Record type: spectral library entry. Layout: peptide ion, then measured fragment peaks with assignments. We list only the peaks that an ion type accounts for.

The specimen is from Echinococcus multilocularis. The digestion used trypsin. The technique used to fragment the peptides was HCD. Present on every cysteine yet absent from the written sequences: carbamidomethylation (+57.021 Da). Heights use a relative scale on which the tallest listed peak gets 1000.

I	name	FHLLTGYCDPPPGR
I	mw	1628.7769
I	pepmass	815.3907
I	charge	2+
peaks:
120.08(226) (F immonium)
136.08(120) (Y immonium)
175.12(79) (y1)
187.14(27) (LT-CO internal)
215.14(29) (LT internal)
251.15(32) (HL internal)
257.14(24) (a2)
312.16(26) (y3-NH3)
329.19(44) (y3)
398.22(24) (b3)
409.22(41) (y4-NH3)
426.25(63) (y4)
506.28(47) (y5-NH3)
523.30(1000) (y5)
1018.45(26) (y9)
$$$$
How sure: fairly confident

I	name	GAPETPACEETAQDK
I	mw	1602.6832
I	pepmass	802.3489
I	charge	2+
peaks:
129.10(133) (y1-H2O)
147.11(83) (y1)
199.11(228) (TP internal)
226.12(68) (b3)
227.10(689) (PE internal)
244.13(69) (y2-H2O)
262.14(94) (y2)
310.14(182) (PET-H2O internal)
328.15(548) (PET internal)
456.21(82) (b5)
458.17(46) (PACE internal)
461.23(91) (y4)
562.28(115) (y5)
574.75(185) (y10(2+))
616.27(96) (y11-H2O(2+))
625.27(83) (y11(2+))
691.33(77) (y6)
729.31(126) (y13-H2O(2+))
738.32(132) (y13(2+))
820.37(85) (y7)
980.40(152) (y8)
1051.44(119) (y9)
1148.49(1000) (y10)
1249.54(196) (y11)
1378.57(53) (y12)
$$$$
How sure: confident